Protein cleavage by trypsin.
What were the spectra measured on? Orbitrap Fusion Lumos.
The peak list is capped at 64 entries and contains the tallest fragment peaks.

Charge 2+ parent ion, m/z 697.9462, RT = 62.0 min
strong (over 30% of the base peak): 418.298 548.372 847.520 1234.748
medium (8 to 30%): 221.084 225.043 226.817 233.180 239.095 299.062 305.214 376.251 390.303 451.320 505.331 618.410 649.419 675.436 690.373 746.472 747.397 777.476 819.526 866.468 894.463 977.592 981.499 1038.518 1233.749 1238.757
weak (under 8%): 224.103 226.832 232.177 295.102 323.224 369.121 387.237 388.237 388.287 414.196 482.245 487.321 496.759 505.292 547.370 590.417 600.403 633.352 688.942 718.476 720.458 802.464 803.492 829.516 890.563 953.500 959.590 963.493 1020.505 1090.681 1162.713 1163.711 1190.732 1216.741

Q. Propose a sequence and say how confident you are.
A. [+304.2071]-LSLGATPK[+304.2071]
Match confidence: confident, 99%

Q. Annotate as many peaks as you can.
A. {"intact tag": 305.214, "a1": 390.303, "b1": 418.298, "y1": 451.320, "b2-H2O": 487.321, "b2": 505.331, "y2": 548.372, "a3": 590.417, "b3-H2O": 600.403, "b3": 618.410, "y3": 649.419, "b4": 675.436, "prec-H2O++": 688.942, "a5": 718.476, "y4": 720.458, "b5": 746.472, "y5": 777.476, "a6": 819.526, "b6-H2O": 829.516, "b6": 847.520, "y6": 890.563, "y7-H2O": 959.590, "y7": 977.592}

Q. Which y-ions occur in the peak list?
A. y1, y2, y3, y4, y5, y6 and y7.

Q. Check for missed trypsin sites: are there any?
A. No.